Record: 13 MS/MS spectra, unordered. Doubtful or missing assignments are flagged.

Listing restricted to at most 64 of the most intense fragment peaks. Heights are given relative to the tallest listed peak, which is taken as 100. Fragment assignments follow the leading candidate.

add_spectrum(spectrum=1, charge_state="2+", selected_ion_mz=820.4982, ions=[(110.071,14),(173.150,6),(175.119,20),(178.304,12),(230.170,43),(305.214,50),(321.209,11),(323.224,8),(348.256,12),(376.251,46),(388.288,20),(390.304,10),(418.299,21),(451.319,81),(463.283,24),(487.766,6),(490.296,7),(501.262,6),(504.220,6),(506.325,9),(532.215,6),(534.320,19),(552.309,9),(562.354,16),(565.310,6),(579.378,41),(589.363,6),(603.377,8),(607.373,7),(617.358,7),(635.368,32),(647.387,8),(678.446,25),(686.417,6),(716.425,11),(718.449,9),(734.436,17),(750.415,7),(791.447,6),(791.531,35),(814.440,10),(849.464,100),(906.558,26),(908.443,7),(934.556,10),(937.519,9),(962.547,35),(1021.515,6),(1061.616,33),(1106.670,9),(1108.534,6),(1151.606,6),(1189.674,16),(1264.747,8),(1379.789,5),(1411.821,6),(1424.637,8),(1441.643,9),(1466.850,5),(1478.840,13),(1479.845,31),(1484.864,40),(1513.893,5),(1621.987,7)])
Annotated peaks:
451.32 y1
579.38 y2
678.45 y3
791.53 y4
906.56 y5
1106.67 y7
589.36 y8(2+)
1264.75 y9
376.25 b1
463.28 b2
534.32 b3
635.37 b4
734.44 b5
849.46 b6
962.55 b7
1061.62 b8
1189.67 b9
562.35 y2-NH3
617.36 b4-H2O
716.43 b5-H2O
348.26 a1
506.33 a3
607.37 a4
934.56 a7
305.21 intact tag
Top hit: (+304.21)-ASATVDIVQK(+304.21)
Posterior probability: 99%
Lower-ranked matches: none
Calculated monoisotopic mass: 1638.9802 Da | Explained intensity: 61% | Order taken from the database: none

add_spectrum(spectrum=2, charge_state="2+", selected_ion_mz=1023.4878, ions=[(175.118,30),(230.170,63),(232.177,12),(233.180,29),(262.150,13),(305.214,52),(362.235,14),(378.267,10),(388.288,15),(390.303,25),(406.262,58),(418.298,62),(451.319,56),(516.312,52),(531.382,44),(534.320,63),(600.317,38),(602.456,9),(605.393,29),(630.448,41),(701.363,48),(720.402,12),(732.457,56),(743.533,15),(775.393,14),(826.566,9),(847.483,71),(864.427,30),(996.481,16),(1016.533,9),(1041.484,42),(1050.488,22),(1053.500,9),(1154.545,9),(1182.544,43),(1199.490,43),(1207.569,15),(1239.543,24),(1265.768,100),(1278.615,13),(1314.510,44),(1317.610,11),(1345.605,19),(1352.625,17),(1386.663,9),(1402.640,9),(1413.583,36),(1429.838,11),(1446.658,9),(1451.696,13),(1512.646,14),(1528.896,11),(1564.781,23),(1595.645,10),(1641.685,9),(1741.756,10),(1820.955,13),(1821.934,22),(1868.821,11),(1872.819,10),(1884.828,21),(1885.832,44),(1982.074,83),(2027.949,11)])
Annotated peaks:
451.32 y1
600.32 y2
701.36 y3
864.43 y4
1050.49 y6
1199.49 y7
1314.51 y8
1413.58 y9
1512.65 y10
406.26 b1
534.32 b2
732.46 b4
847.48 b5
996.48 b6
1053.50 b7
1182.54 b8
1345.61 b9
1446.66 b10
1595.65 b11
516.31 b2-H2O
378.27 a1
605.39 a3
1154.55 a8
1317.61 a9
305.21 intact tag
Top hit: [+304.2071]-TQVVDC[+45.9877]GEYTC[+45.9877]K[+304.2071]
Posterior probability: 90%
Lower-ranked matches: none

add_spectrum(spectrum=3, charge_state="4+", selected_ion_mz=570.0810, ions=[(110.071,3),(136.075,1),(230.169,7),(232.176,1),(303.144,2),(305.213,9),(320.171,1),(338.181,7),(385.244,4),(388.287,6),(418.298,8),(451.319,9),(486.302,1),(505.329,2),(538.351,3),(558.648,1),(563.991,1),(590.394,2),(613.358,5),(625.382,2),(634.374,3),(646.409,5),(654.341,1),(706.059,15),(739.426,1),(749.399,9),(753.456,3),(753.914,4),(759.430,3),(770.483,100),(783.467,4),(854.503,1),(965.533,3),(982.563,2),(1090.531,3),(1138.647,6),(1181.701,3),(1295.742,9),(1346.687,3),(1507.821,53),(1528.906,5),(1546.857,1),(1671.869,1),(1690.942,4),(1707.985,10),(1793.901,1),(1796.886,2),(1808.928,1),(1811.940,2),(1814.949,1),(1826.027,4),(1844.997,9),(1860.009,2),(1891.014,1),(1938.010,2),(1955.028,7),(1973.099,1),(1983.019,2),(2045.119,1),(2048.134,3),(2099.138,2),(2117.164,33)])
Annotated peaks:
451.32 y1
770.48 y3
982.56 y5
1528.91 y7
1860.01 y10
418.30 b1
505.33 b2
634.37 b3
749.40 b4
1181.70 b5
1295.74 b6
1507.82 b8
590.39 y2-NH3
753.46 y3-NH3
965.53 y5-NH3
320.17 int YR
759.43 int DK(+304.21)NP
136.08 imm Y
305.21 intact tag
Top hit: (+304.21)-ISEDK(+304.21)NPDYRK(+304.21)
Posterior probability: 99%
Lower-ranked matches: none
Calculated monoisotopic mass: 2276.2946 Da | Explained intensity: 57% | Order taken from the database: P7-D8, Y9-R10

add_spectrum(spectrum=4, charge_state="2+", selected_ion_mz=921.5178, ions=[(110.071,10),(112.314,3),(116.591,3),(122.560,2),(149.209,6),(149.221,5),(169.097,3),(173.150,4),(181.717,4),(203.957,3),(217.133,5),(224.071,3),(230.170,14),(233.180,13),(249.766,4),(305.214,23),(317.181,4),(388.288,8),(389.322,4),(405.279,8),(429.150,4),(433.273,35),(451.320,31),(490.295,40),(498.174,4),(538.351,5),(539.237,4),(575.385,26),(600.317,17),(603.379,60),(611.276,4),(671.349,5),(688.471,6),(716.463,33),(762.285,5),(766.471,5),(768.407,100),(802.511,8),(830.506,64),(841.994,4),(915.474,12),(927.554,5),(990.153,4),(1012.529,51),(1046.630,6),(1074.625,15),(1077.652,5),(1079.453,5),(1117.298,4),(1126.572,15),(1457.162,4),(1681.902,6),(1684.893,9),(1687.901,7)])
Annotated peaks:
451.32 y1
600.32 y2
671.35 y3
768.41 y4
915.47 y5
1012.53 y6
1126.57 y7
433.27 b1
490.30 b2
603.38 b3
716.46 b4
830.51 b5
927.55 b6
1074.63 b7
405.28 a1
575.39 a3
688.47 a4
802.51 a5
1046.63 a7
169.10 int PA
305.21 intact tag
Top hit: [+304.2071]-QGIINPFPAC[+45.9877]K[+304.2071]
Posterior probability: 90%
Lower-ranked matches: none

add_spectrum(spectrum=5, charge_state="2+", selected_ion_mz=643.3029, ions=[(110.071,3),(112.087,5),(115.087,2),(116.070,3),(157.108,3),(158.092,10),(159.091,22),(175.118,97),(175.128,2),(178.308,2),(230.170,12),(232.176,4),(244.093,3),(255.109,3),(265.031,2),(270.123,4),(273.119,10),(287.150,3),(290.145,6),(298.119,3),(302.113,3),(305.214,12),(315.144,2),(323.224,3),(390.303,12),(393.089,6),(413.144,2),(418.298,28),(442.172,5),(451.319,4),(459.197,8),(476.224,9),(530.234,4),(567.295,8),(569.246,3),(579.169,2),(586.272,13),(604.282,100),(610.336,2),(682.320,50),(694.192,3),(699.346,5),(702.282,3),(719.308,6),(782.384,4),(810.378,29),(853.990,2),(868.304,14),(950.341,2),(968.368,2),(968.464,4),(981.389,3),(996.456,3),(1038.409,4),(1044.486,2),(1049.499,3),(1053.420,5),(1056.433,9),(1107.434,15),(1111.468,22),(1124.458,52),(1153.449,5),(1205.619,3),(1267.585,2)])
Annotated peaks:
175.12 y1
290.15 y2
476.22 y3
604.28 y4
719.31 y5
868.30 y6
418.30 b1
567.30 b2
682.32 b3
810.38 b4
996.46 b5
157.11 y1-H2O
158.09 y1-NH3
273.12 y2-NH3
459.20 y3-NH3
586.27 y4-H2O
702.28 y5-NH3
390.30 a1
782.38 a4
968.46 a5
244.09 int DQ
265.03 int C[+45.9877]D
287.15 int QW-CO
302.11 int WD
315.14 int QW
393.09 int C[+45.9877]DQ
579.17 int C[+45.9877]DQW
112.09 imm R-NH3
159.09 imm W
305.21 intact tag
Top hit: [+304.2071]-IC[+45.9877]DQWDR
Posterior probability: 90%
Lower-ranked matches: none

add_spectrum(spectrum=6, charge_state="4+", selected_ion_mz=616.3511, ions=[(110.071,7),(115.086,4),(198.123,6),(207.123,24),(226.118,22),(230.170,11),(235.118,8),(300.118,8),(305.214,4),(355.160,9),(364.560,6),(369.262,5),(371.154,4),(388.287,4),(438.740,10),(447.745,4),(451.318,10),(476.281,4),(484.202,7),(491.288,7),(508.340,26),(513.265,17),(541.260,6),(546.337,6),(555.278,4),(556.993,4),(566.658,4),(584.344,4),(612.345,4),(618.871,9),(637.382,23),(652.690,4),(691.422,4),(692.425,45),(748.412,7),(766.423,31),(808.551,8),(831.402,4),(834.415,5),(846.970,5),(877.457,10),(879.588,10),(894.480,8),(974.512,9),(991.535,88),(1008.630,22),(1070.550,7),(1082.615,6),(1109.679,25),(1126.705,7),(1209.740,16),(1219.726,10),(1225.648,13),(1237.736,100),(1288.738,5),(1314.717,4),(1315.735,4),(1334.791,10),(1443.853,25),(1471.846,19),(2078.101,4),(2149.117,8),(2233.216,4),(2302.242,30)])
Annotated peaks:
451.32 y1
508.34 y2
637.38 y3
766.42 y4
894.48 y5
447.75 y5(2+)
991.54 y6
1225.65 y8
369.26 b1(2+)
808.55 b2
879.59 b3
1008.63 b4
1109.68 b5
1237.74 b6
1334.79 b7
1471.85 b8
491.29 b8(3+)
748.41 y4-H2O
877.46 y5-NH3
438.74 y5-H2O(2+)
974.51 y6-NH3
546.34 b5-H2O(2+)
1219.73 b6-H2O
1209.74 a6
1443.85 a8
198.12 int QP-CO
207.12 int PH-CO
226.12 int QP
235.12 int PH
355.16 int PQE
484.20 int PQEE
110.07 imm H
305.21 intact tag
Top hit: (+304.21)-K(+304.21)AAETQPHPQEEGK(+304.21)
Posterior probability: 99%
Lower-ranked matches: none
Calculated monoisotopic mass: 2461.3747 Da | Explained intensity: 71% | Order taken from the database: none

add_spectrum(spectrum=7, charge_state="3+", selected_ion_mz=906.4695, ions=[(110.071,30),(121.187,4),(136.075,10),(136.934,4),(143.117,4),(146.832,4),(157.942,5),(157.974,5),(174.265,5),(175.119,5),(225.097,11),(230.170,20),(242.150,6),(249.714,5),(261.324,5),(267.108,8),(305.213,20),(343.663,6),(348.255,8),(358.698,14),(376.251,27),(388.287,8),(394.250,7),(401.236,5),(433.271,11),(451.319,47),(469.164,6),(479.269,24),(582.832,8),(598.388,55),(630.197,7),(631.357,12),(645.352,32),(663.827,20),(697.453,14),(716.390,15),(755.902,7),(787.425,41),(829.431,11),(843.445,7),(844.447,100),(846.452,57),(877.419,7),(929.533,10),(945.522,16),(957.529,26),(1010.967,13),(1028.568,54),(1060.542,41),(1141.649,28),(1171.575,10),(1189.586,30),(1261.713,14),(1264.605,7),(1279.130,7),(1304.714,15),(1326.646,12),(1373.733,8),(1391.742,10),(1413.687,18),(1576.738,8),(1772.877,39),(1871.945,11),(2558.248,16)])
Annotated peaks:
451.32 y1
598.39 y2
697.45 y3
846.45 y4
945.52 y5
1060.54 y6
1189.59 y7
1326.65 y8
663.83 y8(2+)
1413.69 y9
1576.74 y10
1171.58 y19(2+)
376.25 b1
433.27 b2
645.35 b4
716.39 b5
787.43 b6
844.45 b7
957.53 b8
1028.57 b9
1141.65 b10
1304.71 b11
1391.74 b12
829.43 b14(2+)
1772.88 b15
1871.95 b16
1010.97 b17(2+)
1373.73 b12-H2O
755.90 b13-H2O(2+)
348.26 a1
929.53 a8
225.10 int SH
242.15 int AGI
267.11 int HE
469.16 int SHED
110.07 imm H
136.08 imm Y
305.21 intact tag
Top hit: [+304.2071]-AGPDAAGIALYSHEDVC[+45.9877]VFK[+304.2071]
Posterior probability: 90%
Lower-ranked matches: none

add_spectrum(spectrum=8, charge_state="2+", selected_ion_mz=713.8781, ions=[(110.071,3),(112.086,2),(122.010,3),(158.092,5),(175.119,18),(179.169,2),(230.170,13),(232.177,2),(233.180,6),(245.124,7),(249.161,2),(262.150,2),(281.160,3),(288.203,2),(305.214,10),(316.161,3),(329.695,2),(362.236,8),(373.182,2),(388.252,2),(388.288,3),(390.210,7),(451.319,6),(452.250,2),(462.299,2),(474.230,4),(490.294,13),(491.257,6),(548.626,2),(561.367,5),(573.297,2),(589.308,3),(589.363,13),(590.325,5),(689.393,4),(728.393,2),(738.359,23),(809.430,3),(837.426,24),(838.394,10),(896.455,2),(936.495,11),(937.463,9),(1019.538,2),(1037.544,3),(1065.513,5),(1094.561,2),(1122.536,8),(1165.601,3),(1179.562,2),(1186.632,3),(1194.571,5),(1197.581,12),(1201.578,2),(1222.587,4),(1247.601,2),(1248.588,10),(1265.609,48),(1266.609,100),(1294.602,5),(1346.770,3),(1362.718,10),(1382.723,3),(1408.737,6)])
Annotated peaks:
175.12 y1
262.15 y2
390.21 y4
491.26 y5
590.33 y6
689.39 y7
838.39 y8
937.46 y9
1065.51 y10
362.24 b1
490.29 b2
589.36 b3
738.36 b4
837.43 b5
936.50 b6
1037.54 b7
1094.56 b8
1165.60 b9
158.09 y1-NH3
245.12 y2-NH3
316.16 y3-NH3
373.18 y4-NH3
474.23 y5-NH3
573.30 y6-NH3
1019.54 b7-H2O
462.30 a2
561.37 a3
809.43 a5
112.09 imm R-NH3
305.21 intact tag
Top hit: [+304.2071]-GQVC[+45.9877]VVTGASR
Posterior probability: 90%
Lower-ranked matches: none

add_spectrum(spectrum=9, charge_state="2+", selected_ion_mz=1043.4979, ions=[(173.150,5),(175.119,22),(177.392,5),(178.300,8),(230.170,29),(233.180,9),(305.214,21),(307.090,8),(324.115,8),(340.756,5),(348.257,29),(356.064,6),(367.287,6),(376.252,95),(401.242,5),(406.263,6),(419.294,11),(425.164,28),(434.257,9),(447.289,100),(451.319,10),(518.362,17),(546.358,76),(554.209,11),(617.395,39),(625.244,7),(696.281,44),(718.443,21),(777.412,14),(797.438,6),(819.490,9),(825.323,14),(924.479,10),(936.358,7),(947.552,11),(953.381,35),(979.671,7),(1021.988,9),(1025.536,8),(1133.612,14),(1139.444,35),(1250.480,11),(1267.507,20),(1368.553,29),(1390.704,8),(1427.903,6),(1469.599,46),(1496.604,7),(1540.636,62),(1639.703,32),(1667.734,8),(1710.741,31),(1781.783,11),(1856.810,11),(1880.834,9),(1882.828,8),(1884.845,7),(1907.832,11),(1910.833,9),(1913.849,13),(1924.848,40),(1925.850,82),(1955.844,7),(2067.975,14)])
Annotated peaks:
175.12 y1
324.12 y2
425.16 y3
554.21 y4
625.24 y5
696.28 y6
825.32 y7
953.38 y8
1139.44 y10
1267.51 y11
1368.55 y12
1469.60 y13
1540.64 y14
1639.70 y15
1710.74 y16
376.25 b1
447.29 b2
546.36 b3
617.40 b4
718.44 b5
819.49 b6
947.55 b7
1133.61 b9
1390.70 b11
307.09 y2-NH3
936.36 y8-NH3
1250.48 y11-NH3
348.26 a1
419.29 a2
518.36 a3
305.21 intact tag
Top hit: [+304.2071]-AAVATTQGEQEAAETC[+45.9877]R
Posterior probability: 90%
Lower-ranked matches: none

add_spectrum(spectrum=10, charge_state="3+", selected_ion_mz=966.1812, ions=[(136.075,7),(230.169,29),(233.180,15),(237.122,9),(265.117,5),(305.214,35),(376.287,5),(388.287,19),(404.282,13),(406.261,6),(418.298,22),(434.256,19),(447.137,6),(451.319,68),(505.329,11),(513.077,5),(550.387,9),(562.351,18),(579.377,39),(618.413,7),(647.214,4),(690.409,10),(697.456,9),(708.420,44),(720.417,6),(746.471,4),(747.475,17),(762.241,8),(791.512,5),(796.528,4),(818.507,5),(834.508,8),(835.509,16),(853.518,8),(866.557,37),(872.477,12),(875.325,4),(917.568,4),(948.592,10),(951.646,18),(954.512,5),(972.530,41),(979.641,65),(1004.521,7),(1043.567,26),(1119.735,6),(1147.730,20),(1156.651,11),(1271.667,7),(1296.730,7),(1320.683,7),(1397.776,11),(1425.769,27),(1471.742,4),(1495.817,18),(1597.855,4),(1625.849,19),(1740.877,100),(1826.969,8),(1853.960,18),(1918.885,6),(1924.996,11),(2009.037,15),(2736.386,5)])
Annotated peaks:
451.32 y1
579.38 y2
708.42 y3
972.53 y5
1043.57 y6
1156.65 y7
1271.67 y8
434.26 b1
866.56 b2
979.64 b3
1147.73 b5
1296.73 b6
1425.77 b7
1625.85 b9
1740.88 b10
1853.96 b11
1925.00 b12
562.35 y2-NH3
690.41 y3-H2O
954.51 y5-H2O
1004.52 b13-H2O(2+)
406.26 a1
951.65 a3
1119.74 a5
1397.78 a7
1597.86 a9
237.12 int TY-CO
265.12 int TY
447.14 int PAC[+45.9877]E
647.21 int PAC[+45.9877]EAE
136.08 imm Y
305.21 intact tag
Top hit: [+304.2071]-EK[+304.2071]LPAC[+45.9877]EAEDLATYEQK[+304.2071]
Posterior probability: 90%
Lower-ranked matches: none

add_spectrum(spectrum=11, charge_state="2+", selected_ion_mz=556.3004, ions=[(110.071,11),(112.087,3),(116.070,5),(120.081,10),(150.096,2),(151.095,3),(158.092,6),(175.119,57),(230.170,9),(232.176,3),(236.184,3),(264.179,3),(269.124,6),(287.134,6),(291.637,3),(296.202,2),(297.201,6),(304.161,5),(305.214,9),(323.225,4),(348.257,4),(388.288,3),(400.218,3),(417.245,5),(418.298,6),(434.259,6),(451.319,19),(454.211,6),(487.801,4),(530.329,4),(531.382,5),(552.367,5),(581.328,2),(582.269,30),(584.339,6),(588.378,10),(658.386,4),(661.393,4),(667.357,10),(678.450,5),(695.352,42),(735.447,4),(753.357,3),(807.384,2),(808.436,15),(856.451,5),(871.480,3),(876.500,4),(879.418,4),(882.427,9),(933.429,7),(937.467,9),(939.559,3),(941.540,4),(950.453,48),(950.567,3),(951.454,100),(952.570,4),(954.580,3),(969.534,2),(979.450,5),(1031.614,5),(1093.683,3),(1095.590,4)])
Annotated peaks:
175.12 y1
304.16 y2
417.25 y3
530.33 y4
658.39 y6
454.21 b1
582.27 b3
695.35 b4
808.44 b5
158.09 y1-NH3
287.13 y2-NH3
400.22 y3-NH3
667.36 a4
112.09 imm R-NH3
305.21 intact tag
Top hit: [+304.2071]-C[+45.9877]AGLIER
Posterior probability: 75%
Lower-ranked matches: none

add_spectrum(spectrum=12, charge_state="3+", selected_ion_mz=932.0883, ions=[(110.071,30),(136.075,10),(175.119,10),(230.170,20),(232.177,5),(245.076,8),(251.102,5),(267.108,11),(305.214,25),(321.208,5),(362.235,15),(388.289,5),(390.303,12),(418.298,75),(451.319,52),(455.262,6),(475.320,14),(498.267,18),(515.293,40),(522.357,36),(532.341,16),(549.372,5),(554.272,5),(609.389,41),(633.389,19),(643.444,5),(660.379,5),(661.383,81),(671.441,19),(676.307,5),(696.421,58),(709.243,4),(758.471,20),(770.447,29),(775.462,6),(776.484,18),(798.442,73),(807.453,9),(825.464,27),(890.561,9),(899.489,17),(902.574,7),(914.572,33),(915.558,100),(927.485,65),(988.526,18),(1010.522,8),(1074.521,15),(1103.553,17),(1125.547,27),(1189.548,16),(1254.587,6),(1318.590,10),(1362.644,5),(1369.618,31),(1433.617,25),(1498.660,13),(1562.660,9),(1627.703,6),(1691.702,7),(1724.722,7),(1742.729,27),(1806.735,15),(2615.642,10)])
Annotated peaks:
451.32 y1
522.36 y2
609.39 y3
696.42 y4
825.46 y5
988.53 y6
1103.55 y7
362.24 b1
475.32 b2
532.34 b3
661.38 b4
798.44 b5
927.49 b6
1074.52 b7
1189.55 b8
1318.59 b9
1433.62 b10
1562.66 b11
1691.70 b12
1806.74 b13
807.45 y5-H2O
1010.52 b7-CH4SO
1125.55 b8-CH4SO
1254.59 b9-CH4SO
1369.62 b10-CH4SO
1498.66 b11-CH4SO
1627.70 b12-CH4SO
1742.73 b13-CH4SO
633.39 a4
770.45 a5
899.49 a6
245.08 int DE
267.11 int EH
110.07 imm H
136.08 imm Y
305.21 intact tag
Top hit: (+304.21)-GLGEHEM(+15.99)DEDEEDYESSAK(+304.21)
Posterior probability: 99%
Lower-ranked matches: none
Calculated monoisotopic mass: 2793.2420 Da | Explained intensity: 66% | Order taken from the database: none

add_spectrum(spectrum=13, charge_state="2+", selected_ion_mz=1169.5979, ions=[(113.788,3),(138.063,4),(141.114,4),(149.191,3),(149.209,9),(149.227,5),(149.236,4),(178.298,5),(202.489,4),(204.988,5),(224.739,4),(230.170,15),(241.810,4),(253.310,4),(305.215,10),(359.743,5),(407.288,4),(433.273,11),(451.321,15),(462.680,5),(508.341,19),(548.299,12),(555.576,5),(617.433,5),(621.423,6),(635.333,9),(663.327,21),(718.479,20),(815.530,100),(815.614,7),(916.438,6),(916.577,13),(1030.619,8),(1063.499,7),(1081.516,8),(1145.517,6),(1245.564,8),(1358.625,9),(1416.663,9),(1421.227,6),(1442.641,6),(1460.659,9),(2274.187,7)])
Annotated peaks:
451.32 y1
508.34 y2
621.42 y3
718.48 y4
815.53 y5
916.58 y6
1030.62 y7
433.27 b1
548.30 b2
663.33 b3
1145.52 b7
1081.52 b7-CH4SO
1358.63 b9-CH4SO
635.33 a3
305.22 intact tag
Top hit: (+304.21)-QDDM(+15.99)TSFYNTPPLGK(+304.21)
Posterior probability: 99%
Lower-ranked matches: none
Calculated monoisotopic mass: 2337.1808 Da | Explained intensity: 62% | Order taken from the database: M4-F7

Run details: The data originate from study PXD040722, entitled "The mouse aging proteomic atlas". Organism of origin: Mus musculus. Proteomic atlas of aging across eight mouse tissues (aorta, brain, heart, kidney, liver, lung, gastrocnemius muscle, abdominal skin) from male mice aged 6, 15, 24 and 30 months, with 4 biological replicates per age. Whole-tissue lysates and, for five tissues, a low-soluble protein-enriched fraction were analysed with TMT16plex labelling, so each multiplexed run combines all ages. Cleavage enzyme: trypsin. The data come from Orbitrap Fusion Lumos.